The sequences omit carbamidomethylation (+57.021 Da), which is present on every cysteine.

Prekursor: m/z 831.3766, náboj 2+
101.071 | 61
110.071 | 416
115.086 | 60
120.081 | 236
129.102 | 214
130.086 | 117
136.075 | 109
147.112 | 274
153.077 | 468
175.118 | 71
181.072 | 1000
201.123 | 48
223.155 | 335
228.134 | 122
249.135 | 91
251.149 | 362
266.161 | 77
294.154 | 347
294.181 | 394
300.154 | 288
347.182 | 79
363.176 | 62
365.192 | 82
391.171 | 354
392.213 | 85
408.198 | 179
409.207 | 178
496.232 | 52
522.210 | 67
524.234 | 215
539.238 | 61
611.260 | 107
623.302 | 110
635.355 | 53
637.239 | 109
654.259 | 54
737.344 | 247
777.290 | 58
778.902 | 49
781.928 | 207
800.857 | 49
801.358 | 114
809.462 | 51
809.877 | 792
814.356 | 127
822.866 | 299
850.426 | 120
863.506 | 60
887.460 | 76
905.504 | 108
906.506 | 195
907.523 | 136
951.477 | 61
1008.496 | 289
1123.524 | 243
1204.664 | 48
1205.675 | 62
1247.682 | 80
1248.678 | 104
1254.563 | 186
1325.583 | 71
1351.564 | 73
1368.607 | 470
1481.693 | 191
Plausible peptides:
#1 [+43.0058]-HINMDGTINVDDFK 90%
Protein match: U5 small nuclear ribonucleoprotein 200 kDa helicase (SNRNP200, O75643)
Position in protein: 524-537
Organism: Homo sapiens
Peak identities:
110.07	Imm-H
120.08	Imm-F
129.10	y1-18
130.09	y1-17
147.11	y1
153.08	a1
181.07	b1
228.13	int. IN
266.16	a2
294.15	b2
294.18	y2
391.17	b3-17
408.20	b3
409.21	y3
522.21	b4-17
524.23	y4
539.24	b4
623.30	y5
637.24	b5-17
654.26	b5
737.34	y6
822.87	prec-17^2
850.43	y7
951.48	y8
1008.50	y9
1123.52	y10
1254.56	y11
1351.56	b12-17
1481.69	y13

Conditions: The specimen is from Homo sapiens. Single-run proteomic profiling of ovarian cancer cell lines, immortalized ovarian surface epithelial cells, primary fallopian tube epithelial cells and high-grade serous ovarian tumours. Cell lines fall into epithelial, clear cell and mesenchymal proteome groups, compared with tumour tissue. Recorded for this sample: material: cell line; strain: 59M. Proteolytic enzyme: trypsin. The technique used to fragment the peptides was HCD.